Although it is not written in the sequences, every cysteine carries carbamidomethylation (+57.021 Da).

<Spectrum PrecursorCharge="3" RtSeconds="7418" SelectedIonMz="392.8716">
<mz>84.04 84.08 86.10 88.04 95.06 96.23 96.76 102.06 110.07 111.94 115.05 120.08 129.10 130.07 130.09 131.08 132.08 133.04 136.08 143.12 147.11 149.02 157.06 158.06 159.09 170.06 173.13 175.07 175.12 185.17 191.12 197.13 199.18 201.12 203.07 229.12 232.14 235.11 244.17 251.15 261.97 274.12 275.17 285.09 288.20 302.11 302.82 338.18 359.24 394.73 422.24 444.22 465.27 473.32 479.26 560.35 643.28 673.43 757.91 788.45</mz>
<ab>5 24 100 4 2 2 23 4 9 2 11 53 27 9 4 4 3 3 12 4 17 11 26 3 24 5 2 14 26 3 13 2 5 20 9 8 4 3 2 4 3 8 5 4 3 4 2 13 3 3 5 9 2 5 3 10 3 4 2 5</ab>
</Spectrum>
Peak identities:
y1 +R: 175.12
y4 +GIK: 473.32
y5 +S: 560.35
y6 +L: 673.43
y7 +D: 788.45
y7 2+: 394.73
b2 +SD: 203.07
y8-NH3 2+: 479.26
a2: 175.07
imm(K-NH3): 84.08
imm(L/I): 86.10
imm(D): 88.04
imm(W): 159.09
Candidate sequences:
1. SDWDLSGIKR	secure, 99%
Explained intensity: 38%; Measured neutral mass: 1175.593 Da

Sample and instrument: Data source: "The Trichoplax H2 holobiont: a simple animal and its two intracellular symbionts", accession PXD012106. The sample under study is from Trichoplax sp. H2. Sample conditions: material: whole animals. The proteins had been digested by trypsin. Measured on Q Exactive (HCD).